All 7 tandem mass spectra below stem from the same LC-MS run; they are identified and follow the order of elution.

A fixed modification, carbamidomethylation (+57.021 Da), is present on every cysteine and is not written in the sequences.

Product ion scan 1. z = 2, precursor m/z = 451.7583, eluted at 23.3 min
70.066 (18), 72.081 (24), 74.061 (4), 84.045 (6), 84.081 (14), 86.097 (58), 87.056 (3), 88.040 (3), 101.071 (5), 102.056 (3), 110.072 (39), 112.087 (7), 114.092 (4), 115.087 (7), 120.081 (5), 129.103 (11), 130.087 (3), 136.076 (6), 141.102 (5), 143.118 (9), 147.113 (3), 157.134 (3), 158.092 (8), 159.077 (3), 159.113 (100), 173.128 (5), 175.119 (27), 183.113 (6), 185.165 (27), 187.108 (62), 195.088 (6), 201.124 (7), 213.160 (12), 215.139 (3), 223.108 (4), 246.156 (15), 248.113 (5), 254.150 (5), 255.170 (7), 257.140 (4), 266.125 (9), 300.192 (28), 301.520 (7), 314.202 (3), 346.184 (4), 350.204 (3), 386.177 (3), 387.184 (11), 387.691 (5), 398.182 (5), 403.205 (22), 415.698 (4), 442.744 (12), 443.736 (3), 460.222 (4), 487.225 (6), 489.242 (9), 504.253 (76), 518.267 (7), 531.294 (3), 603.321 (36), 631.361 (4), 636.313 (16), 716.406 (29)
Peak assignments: 72.081: imm V, 74.061: imm T, 86.097: imm L/I, 87.056: imm N, 112.087: imm R-NH3, 158.092: y1-NH3, 159.077: int. TG, 159.113: a2, 173.128: int. VT-CO, 175.119: y1, 183.113: int. VT-H2O, 185.165: int. VL-CO, 187.108: b2, 201.124: int. VT, 213.160: int. VL, 300.192: b3, 346.184: y3, 386.177: y4-NH3, 403.205: y4, 487.225: y5-NH3, 504.253: y5, 603.321: y6, 716.406: y7
Best candidate: SVLVTGGNR, probability 99%
Chemical formula: C37H67N13O13
Explained intensity: 65%
Bond coverage: 6 of 8

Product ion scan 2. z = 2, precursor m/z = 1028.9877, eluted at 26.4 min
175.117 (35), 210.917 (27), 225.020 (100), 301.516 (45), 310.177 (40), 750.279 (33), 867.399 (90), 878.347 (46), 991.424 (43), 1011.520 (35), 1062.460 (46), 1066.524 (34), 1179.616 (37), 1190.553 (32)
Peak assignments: 310.177: y2, 750.279: b7, 867.399: y7, 878.347: b8, 991.424: b9, 1062.460: b10, 1066.524: y9, 1179.616: y10, 1190.553: b11
Best candidate: GYYGGDHQIAKPTTEEYK, probability 90%
Chemical formula: C92H133N23O31
Explained intensity: 62%
Bond coverage: 6 of 17

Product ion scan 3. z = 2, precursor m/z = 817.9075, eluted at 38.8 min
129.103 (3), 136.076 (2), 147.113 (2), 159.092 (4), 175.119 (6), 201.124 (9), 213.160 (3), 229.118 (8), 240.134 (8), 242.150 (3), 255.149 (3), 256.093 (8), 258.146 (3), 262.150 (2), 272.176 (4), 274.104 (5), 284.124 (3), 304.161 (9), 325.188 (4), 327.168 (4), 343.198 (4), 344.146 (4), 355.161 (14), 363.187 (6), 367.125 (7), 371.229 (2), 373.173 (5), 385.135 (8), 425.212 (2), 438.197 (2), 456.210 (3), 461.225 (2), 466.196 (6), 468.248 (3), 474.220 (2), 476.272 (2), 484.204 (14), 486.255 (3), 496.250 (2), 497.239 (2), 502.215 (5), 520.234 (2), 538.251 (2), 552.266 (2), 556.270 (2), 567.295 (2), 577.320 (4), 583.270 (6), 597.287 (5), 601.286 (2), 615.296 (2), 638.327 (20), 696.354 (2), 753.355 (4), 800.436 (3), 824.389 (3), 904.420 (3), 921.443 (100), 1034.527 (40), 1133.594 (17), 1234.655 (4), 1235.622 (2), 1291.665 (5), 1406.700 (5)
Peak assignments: 136.076: imm Y, 175.119: y1, 201.124: a2, 213.160: int. VL, 229.118: b2, 240.134: int. GTV-H2O, 256.093: int. DGT-H2O, 258.146: int. GTV, 262.150: y2, 274.104: int. DGT, 284.124: int. PAD, 344.146: b3, 355.161: int. PADA, 371.229: int. GTVL, 373.173: int. DGTV, 425.212: y3, 461.225: y9++, 474.220: a5, 484.204: b5-H2O, 496.250: y4, 497.239: int. PADAAA, 502.215: b5, 567.295: y5, 583.270: b6-H2O, 601.286: b6, 638.327: y6, 696.354: b7-H2O, 753.355: y7, 824.389: y8, 904.420: y9-NH3, 921.443: y9, 1034.527: y10, 1133.594: y11, 1234.655: y12, 1291.665: y13, 1406.700: y14
Best candidate: VEDGTVLPADAAAYSR, probability 99%
Chemical formula: C70H111N19O26
Explained intensity: 76%
Bond coverage: 14 of 15

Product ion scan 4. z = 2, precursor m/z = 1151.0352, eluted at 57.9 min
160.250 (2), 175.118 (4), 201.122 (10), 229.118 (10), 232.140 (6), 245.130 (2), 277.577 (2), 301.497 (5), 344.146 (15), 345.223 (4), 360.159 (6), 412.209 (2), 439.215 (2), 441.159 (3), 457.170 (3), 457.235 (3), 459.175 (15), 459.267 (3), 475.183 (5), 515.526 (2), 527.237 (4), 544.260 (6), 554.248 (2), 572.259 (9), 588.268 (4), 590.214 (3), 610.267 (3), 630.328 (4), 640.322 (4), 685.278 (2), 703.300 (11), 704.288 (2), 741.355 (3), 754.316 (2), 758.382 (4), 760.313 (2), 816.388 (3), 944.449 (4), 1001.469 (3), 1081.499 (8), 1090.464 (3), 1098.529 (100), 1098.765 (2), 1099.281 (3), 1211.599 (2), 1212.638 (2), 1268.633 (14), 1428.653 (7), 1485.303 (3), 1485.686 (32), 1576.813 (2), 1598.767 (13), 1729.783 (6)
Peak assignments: 175.118: y1, 201.122: a2, 229.118: b2, 232.140: y2, 245.130: int. LM, 344.146: b3, 345.223: y3, 360.159: int. DLM, 441.159: b4-H2O, 459.175: b4, 459.267: y4, 475.183: int. DDLM, 544.260: a5, 554.248: b5-H2O, 572.259: b5, 630.328: y6, 685.278: b6-H2O, 703.300: b6, 741.355: y7-NH3, 758.382: y7, 816.388: b7, 944.449: y9, 1001.469: y10, 1081.499: y11-NH3, 1090.464: b10, 1098.529: y11, 1211.599: y12, 1268.633: y13, 1428.653: y14, 1485.686: y15, 1598.767: y16, 1729.783: y17
Best candidate: DIDDLMLGCGLPGGEQGNNLGR, probability 99%
Chemical formula: C93H153N29O35S2
Explained intensity: 85%
Bond coverage: 18 of 21

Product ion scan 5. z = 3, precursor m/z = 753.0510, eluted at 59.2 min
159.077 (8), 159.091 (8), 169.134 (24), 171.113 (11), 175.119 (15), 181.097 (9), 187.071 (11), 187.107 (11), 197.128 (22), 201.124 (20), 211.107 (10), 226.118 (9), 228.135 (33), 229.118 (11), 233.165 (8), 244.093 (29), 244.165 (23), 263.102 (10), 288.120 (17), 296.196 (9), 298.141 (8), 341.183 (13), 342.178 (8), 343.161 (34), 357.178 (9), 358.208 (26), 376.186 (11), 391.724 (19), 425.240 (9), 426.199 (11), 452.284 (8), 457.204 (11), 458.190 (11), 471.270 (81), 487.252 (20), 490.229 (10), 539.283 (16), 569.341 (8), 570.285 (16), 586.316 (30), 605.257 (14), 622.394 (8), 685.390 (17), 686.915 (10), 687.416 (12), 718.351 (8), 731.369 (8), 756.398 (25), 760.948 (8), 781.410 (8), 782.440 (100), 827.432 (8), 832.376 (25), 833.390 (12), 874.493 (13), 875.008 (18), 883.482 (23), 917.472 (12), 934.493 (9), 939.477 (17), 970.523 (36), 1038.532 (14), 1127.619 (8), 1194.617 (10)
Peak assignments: 211.107: b2-NH3, 228.135: b2, 244.093: int. GAD, 244.165: y2, 296.196: int. PVV, 341.183: y3-NH3, 342.178: b3, 343.161: int. NDL, 357.178: int. GADL, 358.208: y3, 376.186: int. DLF, 391.724: y7++, 425.240: int. PVVE, 457.204: b4, 487.252: y4, 490.229: int. NDLF, 539.283: int. PVVEN, 570.285: b5, 586.316: y5, 685.390: y6, 782.440: y7, 832.376: b7, 883.482: y8, 970.523: y9
Best candidate: VQNDLFDVGADLSTPVVENPK, probability 99%
Chemical formula: C99H157N25O35
Explained intensity: 50%
Bond coverage: 13 of 20

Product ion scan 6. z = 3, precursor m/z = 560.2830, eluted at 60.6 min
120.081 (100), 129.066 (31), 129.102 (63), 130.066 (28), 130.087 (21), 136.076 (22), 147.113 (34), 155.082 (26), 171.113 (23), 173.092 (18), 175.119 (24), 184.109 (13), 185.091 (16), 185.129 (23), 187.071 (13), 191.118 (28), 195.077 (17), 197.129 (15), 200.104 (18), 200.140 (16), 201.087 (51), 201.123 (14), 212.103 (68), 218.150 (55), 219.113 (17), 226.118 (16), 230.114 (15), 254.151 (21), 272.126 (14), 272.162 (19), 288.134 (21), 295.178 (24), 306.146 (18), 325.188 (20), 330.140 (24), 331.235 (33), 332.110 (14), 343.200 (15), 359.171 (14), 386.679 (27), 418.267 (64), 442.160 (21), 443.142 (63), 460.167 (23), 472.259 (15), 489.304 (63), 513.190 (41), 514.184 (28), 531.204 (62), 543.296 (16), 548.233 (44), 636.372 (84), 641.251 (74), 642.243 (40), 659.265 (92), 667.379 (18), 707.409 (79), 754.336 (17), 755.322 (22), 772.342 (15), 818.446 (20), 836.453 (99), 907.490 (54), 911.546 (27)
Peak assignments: 120.081: imm F, 129.102: y1-H2O, 130.087: y1-NH3, 147.113: y1, 173.092: int. AE-CO, 185.129: int. LA, 187.071: int. DA, 191.118: int. AF-CO, 200.104: int. AQ, 200.140: y2-H2O, 201.087: int. AE, 201.123: y2-NH3, 212.103: b2-H2O, 218.150: y2, 219.113: int. AF, 230.114: b2, 254.151: int. ASL-H2O, 272.126: int. AEA, 272.162: int. ASL, 288.134: int. FAS-H2O, 306.146: int. FAS, 331.235: y3, 332.110: int. TDD, 343.200: int. ASLA, 418.267: y4, 442.160: b4-H2O, 443.142: b4-NH3, 460.167: b4, 489.304: y5, 513.190: b5-H2O, 514.184: b5-NH3, 531.204: b5, 636.372: y6, 641.251: b6-H2O, 642.243: b6-NH3, 659.265: b6, 707.409: y7, 754.336: b7-H2O, 755.322: b7-NH3, 772.342: b7, 818.446: y8-H2O, 836.453: y8, 907.490: y9
Best candidate: QTDDAQLAEAFASLAK, probability 99%
Chemical formula: C72H115N19O27
Explained intensity: 78%
Bond coverage: 13 of 15

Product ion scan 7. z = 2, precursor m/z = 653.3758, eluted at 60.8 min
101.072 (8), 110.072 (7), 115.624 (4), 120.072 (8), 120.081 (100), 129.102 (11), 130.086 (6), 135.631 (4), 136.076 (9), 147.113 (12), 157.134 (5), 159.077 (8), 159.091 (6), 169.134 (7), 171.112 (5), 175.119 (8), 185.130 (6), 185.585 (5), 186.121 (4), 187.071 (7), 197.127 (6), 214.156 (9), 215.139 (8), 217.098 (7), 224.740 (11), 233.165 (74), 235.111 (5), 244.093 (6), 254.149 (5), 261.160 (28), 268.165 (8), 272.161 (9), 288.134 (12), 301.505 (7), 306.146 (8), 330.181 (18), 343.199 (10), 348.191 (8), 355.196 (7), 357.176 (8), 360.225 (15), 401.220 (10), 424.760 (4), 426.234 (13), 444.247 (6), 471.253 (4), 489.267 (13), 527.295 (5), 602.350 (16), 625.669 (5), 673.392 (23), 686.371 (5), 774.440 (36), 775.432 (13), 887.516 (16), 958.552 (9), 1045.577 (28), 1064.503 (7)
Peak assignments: 120.081: imm F, 129.102: y1-H2O, 130.086: y1-NH3, 147.113: y1, 157.134: int. AL-CO, 159.077: int. SA, 185.130: int. AL, 197.127: int. LT-H2O, 215.139: int. LT, 233.165: a2, 244.093: int. EN, 254.149: int. SAL-H2O, 261.160: b2, 272.161: int. SAL, 288.134: int. FSA-H2O, 306.146: int. FSA, 330.181: b3-H2O, 343.199: y3-NH3, 348.191: b3, 357.176: int. LEN, 360.225: y3, 401.220: b4-H2O, 471.253: y4-H2O, 489.267: y4, 602.350: y5, 673.392: y6, 774.440: y7, 887.516: y8, 958.552: y9, 1045.577: y10
Best candidate: LFSALTALENVK, probability 99%
Chemical formula: C60H100N14O18
Explained intensity: 73%
Bond coverage: 9 of 11

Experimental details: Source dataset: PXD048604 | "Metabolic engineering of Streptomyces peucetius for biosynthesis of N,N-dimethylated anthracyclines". The analysed material came from Streptomyces peucetius subsp. caesius. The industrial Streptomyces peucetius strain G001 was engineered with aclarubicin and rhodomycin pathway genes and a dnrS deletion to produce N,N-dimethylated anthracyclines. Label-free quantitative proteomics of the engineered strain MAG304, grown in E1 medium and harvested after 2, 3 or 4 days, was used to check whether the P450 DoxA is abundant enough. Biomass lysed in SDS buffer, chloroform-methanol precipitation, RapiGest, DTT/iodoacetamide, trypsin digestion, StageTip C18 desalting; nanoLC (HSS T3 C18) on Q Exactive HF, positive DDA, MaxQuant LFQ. Proteolytic enzyme: trypsin. Mass spectrometer: Q Exactive HF. Fragmentation method: HCD.